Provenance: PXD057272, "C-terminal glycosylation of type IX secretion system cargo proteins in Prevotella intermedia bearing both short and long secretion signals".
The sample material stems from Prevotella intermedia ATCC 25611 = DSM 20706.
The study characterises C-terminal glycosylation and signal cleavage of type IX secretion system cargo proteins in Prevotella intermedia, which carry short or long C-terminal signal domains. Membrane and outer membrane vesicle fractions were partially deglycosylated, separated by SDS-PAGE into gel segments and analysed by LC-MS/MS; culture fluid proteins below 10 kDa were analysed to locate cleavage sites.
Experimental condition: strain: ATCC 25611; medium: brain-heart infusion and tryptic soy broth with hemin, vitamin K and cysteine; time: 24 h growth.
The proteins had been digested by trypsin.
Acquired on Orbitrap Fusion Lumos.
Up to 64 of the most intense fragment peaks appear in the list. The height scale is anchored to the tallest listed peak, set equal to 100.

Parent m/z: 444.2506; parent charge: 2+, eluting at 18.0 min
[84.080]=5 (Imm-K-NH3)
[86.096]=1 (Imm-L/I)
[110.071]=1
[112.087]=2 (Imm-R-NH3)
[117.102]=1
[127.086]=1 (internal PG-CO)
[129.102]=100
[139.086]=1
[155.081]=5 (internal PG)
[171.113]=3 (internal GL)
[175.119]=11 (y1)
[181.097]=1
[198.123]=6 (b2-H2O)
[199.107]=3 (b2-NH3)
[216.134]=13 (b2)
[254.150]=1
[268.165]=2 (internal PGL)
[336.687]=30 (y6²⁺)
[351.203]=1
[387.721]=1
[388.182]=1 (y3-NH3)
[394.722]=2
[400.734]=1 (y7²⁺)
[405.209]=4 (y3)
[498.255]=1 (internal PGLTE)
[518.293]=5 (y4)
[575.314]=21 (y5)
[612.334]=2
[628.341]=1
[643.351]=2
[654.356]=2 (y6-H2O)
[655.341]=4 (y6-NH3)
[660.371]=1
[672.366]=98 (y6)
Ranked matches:
- SKPGLTER (prob. 0.99)
Modified residues: none
Theoretical neutral mass: 886.4872 Da
Precursor mass error: -0.7 ppm
Bonds covered: 6 of 7
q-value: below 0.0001
Protein match: Lysine--tRNA ligase (lysS, A0A2D3L5L2)
Taxon: Prevotella intermedia
Residues the ladder does not order: T6-E7